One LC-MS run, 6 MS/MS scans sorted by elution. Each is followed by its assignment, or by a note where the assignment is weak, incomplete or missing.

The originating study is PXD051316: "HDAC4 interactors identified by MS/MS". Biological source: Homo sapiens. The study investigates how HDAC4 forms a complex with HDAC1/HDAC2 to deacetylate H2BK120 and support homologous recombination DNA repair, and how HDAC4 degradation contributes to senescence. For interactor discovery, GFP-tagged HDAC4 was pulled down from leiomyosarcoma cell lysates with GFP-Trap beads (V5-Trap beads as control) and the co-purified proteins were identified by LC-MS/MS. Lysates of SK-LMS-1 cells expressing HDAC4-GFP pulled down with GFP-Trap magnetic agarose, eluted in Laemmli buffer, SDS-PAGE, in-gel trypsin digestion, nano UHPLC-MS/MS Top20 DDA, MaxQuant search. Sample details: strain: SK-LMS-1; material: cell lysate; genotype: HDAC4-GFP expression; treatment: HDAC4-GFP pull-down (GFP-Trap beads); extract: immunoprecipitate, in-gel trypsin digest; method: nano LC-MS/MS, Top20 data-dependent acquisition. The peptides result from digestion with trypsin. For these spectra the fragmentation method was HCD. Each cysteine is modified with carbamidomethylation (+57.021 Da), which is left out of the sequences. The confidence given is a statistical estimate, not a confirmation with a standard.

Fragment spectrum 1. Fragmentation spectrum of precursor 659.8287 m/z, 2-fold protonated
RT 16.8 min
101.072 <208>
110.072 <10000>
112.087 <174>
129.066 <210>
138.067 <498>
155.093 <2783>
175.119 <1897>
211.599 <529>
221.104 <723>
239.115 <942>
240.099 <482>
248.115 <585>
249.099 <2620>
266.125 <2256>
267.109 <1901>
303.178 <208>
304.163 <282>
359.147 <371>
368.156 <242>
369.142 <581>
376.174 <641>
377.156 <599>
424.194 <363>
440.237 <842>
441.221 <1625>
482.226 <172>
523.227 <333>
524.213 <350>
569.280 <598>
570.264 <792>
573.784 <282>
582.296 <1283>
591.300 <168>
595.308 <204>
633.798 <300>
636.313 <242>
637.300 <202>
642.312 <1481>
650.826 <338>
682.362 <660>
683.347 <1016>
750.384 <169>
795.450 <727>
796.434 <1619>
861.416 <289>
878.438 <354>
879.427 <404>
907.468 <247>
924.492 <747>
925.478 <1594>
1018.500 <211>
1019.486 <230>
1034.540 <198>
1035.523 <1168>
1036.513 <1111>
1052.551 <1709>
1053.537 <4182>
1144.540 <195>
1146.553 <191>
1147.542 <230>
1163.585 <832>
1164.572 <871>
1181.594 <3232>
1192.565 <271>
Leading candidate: HQQELLEHQ[Deamidated]R
Confidence: probable, 85%
Runners-up: HQQ[Deamidated]ELLEHQR (unlikely, 5%)
What each peak is (first sequence):
101.072,imm(Q)
110.072,imm(H)
112.087,imm(R-NH3)
175.119,y1+
239.115,EH-CO internal
248.115,b2-H2O+
249.099,b2-NH3+
266.125,b2+
267.109,EH internal
304.163,y2+
376.174,b3-H2O+
377.156,b3-NH3+
424.194,y3-NH3+
441.221,y3+
523.227,b4+
570.264,y4+
582.296,y9-H2O++
591.300,y9++
636.313,b5+
650.826,precursor-H2O++
683.347,y5+
796.434,y6+
861.416,b7-NH3+
878.438,b7+
907.468,y7-H2O+
925.478,y7+
1035.523,y8-H2O+
1036.513,y8-NH3+
1053.537,y8+
1144.540,b9+
1163.585,y9-H2O+
1164.572,y9-NH3+
1181.594,y9+

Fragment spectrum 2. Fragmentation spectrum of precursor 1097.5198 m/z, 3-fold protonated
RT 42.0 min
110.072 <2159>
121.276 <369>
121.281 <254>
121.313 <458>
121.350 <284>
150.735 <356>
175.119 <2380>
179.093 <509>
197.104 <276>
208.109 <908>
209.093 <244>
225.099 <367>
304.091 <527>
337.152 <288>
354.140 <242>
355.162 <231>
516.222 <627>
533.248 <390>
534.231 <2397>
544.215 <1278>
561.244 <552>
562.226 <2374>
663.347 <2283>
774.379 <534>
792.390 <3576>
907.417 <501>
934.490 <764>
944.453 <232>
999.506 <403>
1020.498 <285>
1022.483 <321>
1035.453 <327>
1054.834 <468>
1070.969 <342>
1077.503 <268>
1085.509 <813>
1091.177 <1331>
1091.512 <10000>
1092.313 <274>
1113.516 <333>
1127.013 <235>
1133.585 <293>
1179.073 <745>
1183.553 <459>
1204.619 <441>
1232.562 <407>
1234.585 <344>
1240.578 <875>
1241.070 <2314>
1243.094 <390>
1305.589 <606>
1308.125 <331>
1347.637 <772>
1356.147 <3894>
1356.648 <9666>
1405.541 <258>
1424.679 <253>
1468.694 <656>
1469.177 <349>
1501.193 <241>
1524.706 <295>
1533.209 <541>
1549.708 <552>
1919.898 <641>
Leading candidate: QPESHPEETEEELREHQALLDEPYLDR at M+1
Confidence: probable, 95%
Runners-up: none in contention
What each peak is:
110.072,imm(H)
175.119,y1+
197.104,SH-CO internal
208.109,b2-H2O+
209.093,b2-NH3+
225.099,SH internal
337.152,b3-H2O+
354.140,ESH internal
355.162,b3+
561.244,b5-H2O+
562.226,b5-NH3+
663.347,y5+
774.379,y6-H2O+
792.390,y6+
907.417,y7+
934.490,y15++
1020.498,y8+
1091.177,precursor-H2O+++
1091.512,precursor-NH3+++
1127.013,b19-NH3++
1133.585,y9+
1183.553,b20-NH3++
1204.619,y10+
1234.585,y20-NH3++
1240.578,b21-H2O++
1241.070,b21-NH3++
1243.094,y20++
1305.589,b22-NH3++
1347.637,y22-NH3++
1356.147,y22++
1356.648,y22++ 13C
1405.541,b12-NH3+
1424.679,y23++
1549.708,b26-NH3++

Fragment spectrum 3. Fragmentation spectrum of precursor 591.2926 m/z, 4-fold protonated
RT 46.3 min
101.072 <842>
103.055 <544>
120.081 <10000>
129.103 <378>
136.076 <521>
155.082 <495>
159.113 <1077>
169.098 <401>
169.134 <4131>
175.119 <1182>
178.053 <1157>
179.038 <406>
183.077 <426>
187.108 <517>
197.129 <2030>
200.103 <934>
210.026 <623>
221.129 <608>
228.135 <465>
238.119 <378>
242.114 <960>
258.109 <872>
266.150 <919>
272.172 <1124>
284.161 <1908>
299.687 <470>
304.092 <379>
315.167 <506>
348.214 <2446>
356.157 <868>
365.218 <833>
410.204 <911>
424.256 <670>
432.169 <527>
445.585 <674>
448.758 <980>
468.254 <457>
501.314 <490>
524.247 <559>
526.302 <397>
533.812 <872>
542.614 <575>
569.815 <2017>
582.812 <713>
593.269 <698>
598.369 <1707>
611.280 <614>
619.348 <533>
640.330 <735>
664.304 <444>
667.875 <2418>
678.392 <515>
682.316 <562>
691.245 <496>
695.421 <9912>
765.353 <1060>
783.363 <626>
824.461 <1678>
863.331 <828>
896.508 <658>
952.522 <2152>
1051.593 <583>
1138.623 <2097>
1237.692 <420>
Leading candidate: AQSS[Phospho]PASATFPVSVQEPPTKPR
Confidence: likely, 75%
Runners-up: AQS[Phospho]SPASATFPVSVQEPPTKPR (unlikely, 20%)
What each peak is (first sequence):
101.072,imm(Q)
120.081,imm(F)
159.113,VS-CO internal
169.098,PA internal
169.134,PV-CO internal
175.119,y1+
183.077,b2-NH3+
187.108,VS internal
197.129,PV internal
200.103,b2+
228.135,VQ internal
258.109,QE internal
266.150,PVS-H2O internal
272.172,y2+
284.161,PVS internal
299.687,y5++
315.167,SVQ internal
348.214,y6++
356.157,b4-H3PO4+
424.256,PPTK internal
445.585,y12+++
468.254,y8-NH3++
501.314,y4+
524.247,b6-H3PO4+
526.302,y9++
569.815,y10++
598.369,y5+
611.280,b7-H3PO4+
619.348,y11++
640.330,PVSVQE internal
667.875,y12++
678.392,y6-NH3+
682.316,b8-H3PO4+
691.245,b7-H2O+
695.421,y6+
783.363,b9-H3PO4+
824.461,y7+
863.331,b9-H2O+
952.522,y8+
1051.593,y9+
1138.623,y10+
1237.692,y11+

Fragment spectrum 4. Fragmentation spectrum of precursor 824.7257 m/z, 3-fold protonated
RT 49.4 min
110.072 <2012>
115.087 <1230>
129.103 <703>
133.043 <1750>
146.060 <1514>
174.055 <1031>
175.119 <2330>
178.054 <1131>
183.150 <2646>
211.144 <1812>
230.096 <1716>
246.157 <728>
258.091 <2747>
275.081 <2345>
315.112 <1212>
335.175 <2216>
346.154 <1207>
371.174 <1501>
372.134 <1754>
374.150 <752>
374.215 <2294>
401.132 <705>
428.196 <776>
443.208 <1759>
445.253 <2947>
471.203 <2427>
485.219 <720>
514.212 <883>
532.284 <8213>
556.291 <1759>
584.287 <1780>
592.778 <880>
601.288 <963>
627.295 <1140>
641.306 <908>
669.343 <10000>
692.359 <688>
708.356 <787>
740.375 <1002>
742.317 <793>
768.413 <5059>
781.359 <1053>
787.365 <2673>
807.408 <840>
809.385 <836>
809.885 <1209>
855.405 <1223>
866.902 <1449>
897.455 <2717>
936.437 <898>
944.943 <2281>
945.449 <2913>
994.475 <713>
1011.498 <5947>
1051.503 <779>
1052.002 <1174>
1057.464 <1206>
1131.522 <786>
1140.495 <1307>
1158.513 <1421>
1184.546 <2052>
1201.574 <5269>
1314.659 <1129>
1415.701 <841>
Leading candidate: LPCGGVGVDSDTIW[Trp->Kynurenin]NEVHSAGAAR
Confidence: probable, 85%
Runners-up: none in contention
What each peak is:
110.072,imm(H)
133.043,imm(C(cam))
175.119,y1+
183.150,a2+
211.144,b2+
230.096,PC-CO internal
246.157,y2+
258.091,PC internal
275.081,CGG internal
315.112,PCG internal
335.175,y7++
371.174,b3+
372.134,PCGG internal
374.150,CGGV internal
374.215,y4+
428.196,b4+
445.253,y5+
471.203,PCGGV internal
485.219,b5+
532.284,y6+
556.291,a6+
584.287,b6+
592.778,y11-NH3++
601.288,y11++
641.306,b7+
669.343,y7+
708.356,y13++
740.375,b8+
768.413,y8+
809.385,y15++
809.885,y15++ 13C
855.405,b9+
866.902,y16++
897.455,y9+
936.437,y18-NH3++
944.943,y18++
945.449,y18++ 13C
994.475,y19++
1011.498,y10+
1051.503,y21++
1052.002,y21++ 13C
1057.464,b11+
1131.522,y22++
1140.495,b12-H2O+
1158.513,b12+
1184.546,y11-NH3+
1201.574,y11+
1314.659,y12+
1415.701,y13+

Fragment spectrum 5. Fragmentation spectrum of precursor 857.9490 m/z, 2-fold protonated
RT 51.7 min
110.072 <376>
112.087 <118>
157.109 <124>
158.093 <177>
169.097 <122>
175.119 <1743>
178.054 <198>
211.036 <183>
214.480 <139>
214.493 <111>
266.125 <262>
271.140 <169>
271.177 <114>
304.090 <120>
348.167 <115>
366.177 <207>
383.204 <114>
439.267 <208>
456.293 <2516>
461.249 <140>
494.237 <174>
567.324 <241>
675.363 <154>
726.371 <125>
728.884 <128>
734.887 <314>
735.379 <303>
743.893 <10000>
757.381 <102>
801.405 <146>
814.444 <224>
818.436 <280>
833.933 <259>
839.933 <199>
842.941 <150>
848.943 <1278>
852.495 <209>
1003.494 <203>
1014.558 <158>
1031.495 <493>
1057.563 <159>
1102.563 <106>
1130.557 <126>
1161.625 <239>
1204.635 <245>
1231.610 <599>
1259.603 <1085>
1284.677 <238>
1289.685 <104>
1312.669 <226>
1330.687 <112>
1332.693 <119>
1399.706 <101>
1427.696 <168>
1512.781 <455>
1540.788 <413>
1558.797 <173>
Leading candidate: unknown

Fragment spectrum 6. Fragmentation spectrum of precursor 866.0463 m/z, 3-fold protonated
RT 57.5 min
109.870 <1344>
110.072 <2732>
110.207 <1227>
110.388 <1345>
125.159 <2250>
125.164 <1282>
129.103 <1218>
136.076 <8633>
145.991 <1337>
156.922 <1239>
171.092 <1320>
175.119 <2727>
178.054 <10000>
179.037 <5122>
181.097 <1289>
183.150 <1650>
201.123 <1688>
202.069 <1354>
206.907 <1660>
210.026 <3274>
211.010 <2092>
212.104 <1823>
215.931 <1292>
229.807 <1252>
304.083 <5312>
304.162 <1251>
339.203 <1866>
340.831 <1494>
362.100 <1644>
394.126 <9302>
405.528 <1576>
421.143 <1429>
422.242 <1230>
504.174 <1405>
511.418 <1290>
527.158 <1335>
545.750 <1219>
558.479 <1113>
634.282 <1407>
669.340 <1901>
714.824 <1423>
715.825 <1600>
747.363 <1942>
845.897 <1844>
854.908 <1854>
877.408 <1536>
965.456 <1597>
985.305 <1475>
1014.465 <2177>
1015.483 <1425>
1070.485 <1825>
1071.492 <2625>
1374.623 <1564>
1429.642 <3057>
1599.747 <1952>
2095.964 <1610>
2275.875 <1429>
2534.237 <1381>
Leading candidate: YDDMAAAMKAVTEQ[Deamidated]GHELSNEER
Confidence: possible, 60%
Runners-up: none in contention
What each peak is:
110.072,imm(H)
136.076,imm(Y)
175.119,y1+
304.162,y2+
362.100,DDM internal
394.126,b3+
634.282,y5+
747.363,y6+
965.456,y17++
1070.485,y9+
1429.642,y12+
1599.747,y14+